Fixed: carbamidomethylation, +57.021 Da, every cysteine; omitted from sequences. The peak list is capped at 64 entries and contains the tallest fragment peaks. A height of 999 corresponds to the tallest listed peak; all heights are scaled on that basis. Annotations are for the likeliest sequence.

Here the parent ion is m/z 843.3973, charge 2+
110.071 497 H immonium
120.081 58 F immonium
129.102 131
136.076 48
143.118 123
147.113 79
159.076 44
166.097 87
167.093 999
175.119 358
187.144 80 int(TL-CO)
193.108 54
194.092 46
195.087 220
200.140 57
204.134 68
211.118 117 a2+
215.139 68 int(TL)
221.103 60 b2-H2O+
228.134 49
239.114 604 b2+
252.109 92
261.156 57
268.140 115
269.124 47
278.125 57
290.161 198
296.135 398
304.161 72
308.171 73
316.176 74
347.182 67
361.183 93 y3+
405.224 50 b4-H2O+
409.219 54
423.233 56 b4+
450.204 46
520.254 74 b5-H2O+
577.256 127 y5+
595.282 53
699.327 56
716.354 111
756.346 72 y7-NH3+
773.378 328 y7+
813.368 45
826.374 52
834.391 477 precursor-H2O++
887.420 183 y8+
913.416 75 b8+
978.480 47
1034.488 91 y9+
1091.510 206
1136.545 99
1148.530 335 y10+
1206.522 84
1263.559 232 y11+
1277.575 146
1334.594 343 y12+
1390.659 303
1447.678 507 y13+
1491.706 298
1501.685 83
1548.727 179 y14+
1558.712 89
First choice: HTLADNFNPVSEERG
Estimated confidence: very strong, 99%
Modifications: none
Chemical formula: C71H108N22O26
Calculated monoisotopic mass: 1684.7805 Da
Intensity explained: 47%
Source protein: Cation-dependent mannose-6-phosphate receptor (M6PR, P20645)
Observed mass: 1684.780 Da

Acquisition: The analysed material came from Homo sapiens. Method used for fragmentation: HCD.